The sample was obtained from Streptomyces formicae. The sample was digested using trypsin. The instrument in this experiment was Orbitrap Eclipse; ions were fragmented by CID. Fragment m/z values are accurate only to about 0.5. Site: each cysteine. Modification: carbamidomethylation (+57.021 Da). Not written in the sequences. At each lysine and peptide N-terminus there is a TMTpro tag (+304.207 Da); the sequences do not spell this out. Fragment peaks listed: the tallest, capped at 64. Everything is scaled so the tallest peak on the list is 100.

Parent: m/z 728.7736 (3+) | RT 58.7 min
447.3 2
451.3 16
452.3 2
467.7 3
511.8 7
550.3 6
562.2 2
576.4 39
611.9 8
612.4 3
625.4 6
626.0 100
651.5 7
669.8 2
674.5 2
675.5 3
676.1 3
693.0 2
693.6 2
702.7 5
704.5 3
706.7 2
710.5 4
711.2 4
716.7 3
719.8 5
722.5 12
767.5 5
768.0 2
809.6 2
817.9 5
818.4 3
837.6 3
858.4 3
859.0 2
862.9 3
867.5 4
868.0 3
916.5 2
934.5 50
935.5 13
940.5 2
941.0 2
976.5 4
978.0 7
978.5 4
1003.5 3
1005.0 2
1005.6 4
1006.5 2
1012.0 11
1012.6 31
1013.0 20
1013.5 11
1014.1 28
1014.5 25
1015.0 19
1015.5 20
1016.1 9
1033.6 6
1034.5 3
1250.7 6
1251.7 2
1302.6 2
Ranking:
#1 GVKEEVPDATVK: 0.99
Mods: only the fixed ones; Calculated mass: 2183.2983 Da; Precursor error: +0.3 ppm; Share of listed intensity explained: 52%; Cleavages seen: 9 of 11; Species: Streptomyces formicae; Residues the ladder does not order: G1-K3
Identified fragments: 451.3 is y1; 550.3 is y2; 651.5 is y3; 722.5 is y4; 837.6 is y5; 934.5 is y6; 467.7 is y6^2; 1033.6 is y7; 447.3 is b3^2; 511.8 is b4^2; 576.4 is b5^2; 1250.7 is b6; 626.0 is b6^2; 674.5 is b7^2; 767.5 is b9^2; 817.9 is b10^2; 867.5 is b11^2; 704.5 is y4-H2O; 1005.6 is b4-NH3; 452.3 is y1 isotope; 935.5 is y6 isotope; 1006.5 is b4-NH3 isotope; 1034.5 is y7 isotope; 1251.7 is b6 isotope